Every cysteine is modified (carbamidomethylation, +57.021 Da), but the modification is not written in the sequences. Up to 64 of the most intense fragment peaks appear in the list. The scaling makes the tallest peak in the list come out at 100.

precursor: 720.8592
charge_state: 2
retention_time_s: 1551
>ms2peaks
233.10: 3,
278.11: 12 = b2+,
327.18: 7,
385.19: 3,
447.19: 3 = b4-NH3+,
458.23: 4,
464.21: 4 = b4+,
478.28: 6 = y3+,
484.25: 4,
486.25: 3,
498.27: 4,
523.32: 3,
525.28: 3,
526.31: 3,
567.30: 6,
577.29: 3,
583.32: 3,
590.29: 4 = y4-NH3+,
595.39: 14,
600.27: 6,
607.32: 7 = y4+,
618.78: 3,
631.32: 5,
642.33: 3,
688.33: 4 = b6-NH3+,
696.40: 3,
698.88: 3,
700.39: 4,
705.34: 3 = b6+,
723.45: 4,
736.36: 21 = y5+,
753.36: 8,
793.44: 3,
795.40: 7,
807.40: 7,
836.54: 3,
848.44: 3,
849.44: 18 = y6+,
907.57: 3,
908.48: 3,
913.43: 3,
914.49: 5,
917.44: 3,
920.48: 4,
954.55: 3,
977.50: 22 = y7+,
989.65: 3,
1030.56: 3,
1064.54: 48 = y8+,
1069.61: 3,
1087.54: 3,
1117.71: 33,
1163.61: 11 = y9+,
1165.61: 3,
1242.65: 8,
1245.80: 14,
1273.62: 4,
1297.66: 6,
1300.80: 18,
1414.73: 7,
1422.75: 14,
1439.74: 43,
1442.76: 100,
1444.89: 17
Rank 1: YNVSQLEEW(+3.99)LR - probable, 85%; or anything else - outside chance, 15%
Chemical formula: C64H97N17O21
Theoretical neutral mass: 1439.7045 Da
Precursor mass error: -0.4 ppm
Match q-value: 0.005
Organism: Mus musculus

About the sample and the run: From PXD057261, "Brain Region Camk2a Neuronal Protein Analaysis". Biological source: Mus musculus. Experimental condition: extract: BONCAT-labelled protein enrichment (DBCO beads). Protease for the digest: trypsin. Run on timsTOF Pro.